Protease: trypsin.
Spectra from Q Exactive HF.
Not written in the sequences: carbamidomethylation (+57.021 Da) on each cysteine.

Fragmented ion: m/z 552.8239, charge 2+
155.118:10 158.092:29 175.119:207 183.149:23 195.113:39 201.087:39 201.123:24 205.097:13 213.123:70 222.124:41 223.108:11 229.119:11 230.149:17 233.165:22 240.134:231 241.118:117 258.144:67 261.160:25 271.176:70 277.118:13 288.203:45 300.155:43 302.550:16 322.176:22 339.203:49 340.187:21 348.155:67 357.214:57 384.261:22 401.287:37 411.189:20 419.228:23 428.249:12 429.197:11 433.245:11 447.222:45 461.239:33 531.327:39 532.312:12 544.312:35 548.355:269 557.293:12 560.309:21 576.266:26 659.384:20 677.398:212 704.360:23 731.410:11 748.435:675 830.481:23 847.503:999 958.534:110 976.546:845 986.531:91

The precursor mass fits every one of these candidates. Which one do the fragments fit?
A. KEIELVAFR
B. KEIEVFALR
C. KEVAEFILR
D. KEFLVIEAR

C
The b and y ions that match come to 4 for A, 5 for B, 14 for C and 4 for D.

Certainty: 99%
What each peak is: [(847.50, "y7"), (976.55, "y8"), (748.44, "y6"), (548.36, "y4"), (240.13, "b2-H2O"), (677.40, "y5"), (175.12, "y1"), (241.12, "b2-NH3"), (958.53, "y8-H2O"), (271.18, "y2-NH3"), (258.14, "b2"), (348.16, "int AEF"), (357.21, "b3"), (339.20, "y5 2+"), (288.20, "y2"), (447.22, "int VAEF"), (300.16, "int EVA"), (201.09, "int AE"), (531.33, "y4-NH3"), (401.29, "y3"), (544.31, "parent-NH3 2+"), (461.24, "int AEFI"), (158.09, "y1-NH3"), (261.16, "int FI"), (201.12, "int EV-CO"), (704.36, "b6"), (830.48, "y7-NH3"), (233.17, "int FI-CO"), (384.26, "y3-NH3"), (340.19, "b3-NH3"), (659.38, "y5-H2O"), (230.15, "a2"), (277.12, "int EF"), (557.29, "b5"), (428.25, "b4"), (429.20, "int EVAE"), (731.41, "y6-NH3"), (229.12, "int EV")]